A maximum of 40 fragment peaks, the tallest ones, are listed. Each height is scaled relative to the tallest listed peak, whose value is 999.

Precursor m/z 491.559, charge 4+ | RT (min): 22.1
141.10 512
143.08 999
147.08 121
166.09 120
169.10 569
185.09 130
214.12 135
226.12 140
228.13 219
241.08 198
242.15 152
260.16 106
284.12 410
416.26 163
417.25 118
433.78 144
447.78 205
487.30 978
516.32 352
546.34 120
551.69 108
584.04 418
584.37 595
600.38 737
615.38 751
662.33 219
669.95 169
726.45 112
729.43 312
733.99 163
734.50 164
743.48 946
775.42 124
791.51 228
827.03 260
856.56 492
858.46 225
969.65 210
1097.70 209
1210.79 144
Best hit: AAAPADKKIQIIKVVREL (99%)
Bonds covered: 14 of 17
Organism: Nitrospira moscoviensis
Stretches of unproven order: R16-L18
Annotated peaks:
141.10 512 AP-CO internal
143.08 999 b2
147.08 121 ?
166.09 120 ?
169.10 569 AP internal
185.09 130 ?
214.12 135 b3
226.12 140 ?
228.13 219 ?
241.08 198 ?
242.15 152 IQ internal
260.16 106 ?
284.12 410 PAD internal
416.26 163 ?
417.25 118 y3
433.78 144 ?
447.78 205 ?
487.30 978 p-NH3++++
516.32 352 y4
546.34 120 ?
551.69 108 y14+++
584.04 418 y15+++
584.37 595 y15+++ 13C
600.38 737 ?
615.38 751 y5
662.33 219 ?
669.95 169 y11++
726.45 112 y6-NH3
729.43 312 ?
733.99 163 y12++
734.50 164 y12++ 13C
743.48 946 y6
775.42 124 ?
791.51 228 y13++
827.03 260 y14++
856.56 492 y7
858.46 225 ?
969.65 210 y8
1097.70 209 y9
1210.79 144 y10

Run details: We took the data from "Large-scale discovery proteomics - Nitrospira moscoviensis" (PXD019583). The origin of the sample is Nitrospira moscoviensis. Sample details: strain: M-1; genome: NZ_CP011801.1; material: cells; medium: NOB mineral salts medium with nitrite; setting: membrane bioreactor, steady state; extract: membrane protein fraction (DDM solubilised). Enzyme used for proteolysis: chymotrypsin. Instrument: Q Exactive.